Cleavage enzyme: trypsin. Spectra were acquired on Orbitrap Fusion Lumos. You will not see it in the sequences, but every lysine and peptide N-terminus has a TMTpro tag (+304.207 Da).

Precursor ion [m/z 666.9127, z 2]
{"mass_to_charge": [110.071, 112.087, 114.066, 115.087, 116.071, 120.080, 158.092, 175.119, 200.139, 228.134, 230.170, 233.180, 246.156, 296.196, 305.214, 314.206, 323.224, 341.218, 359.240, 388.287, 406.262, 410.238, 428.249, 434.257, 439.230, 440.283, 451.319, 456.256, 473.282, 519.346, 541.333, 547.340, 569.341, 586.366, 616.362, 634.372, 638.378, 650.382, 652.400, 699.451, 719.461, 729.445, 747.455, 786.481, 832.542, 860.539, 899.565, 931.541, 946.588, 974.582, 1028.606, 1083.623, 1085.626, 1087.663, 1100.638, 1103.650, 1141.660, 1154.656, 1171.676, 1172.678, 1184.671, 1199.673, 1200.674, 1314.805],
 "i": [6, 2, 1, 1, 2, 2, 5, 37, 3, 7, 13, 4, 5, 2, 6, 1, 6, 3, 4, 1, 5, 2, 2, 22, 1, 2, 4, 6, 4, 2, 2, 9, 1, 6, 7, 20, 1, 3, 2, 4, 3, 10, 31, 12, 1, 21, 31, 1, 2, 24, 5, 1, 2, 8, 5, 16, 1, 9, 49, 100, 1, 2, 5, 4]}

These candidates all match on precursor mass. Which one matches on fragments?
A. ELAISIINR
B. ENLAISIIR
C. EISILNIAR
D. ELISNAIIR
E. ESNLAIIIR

Answer: C

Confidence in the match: 99%
Interpreted peaks:
y(1) 175.12
y(2) 246.16
y(3) 359.24
y(4) 473.28
y(5) 586.37
y(6) 699.45
y(7) 786.48
y(8) 899.57
b(1) 434.26
b(2) 547.34
b(3) 634.37
b(4) 747.46
b(5) 860.54
b(6) 974.58
b(7) 1087.66
y(1)-NH3 158.09
y(4)-NH3 456.26
y(5)-NH3 569.34
b(3)-H2O 616.36
b(4)-H2O 729.45
a(1) 406.26
a(2) 519.35
a(4) 719.46
a(5) 832.54
a(6) 946.59
int LN-CO 200.14
int LN 228.13
int ISI-H2O 296.20
int ISI 314.21
int ILN 341.22
int SILN 428.25
Imm-R-NH3 112.09
whole tag 305.21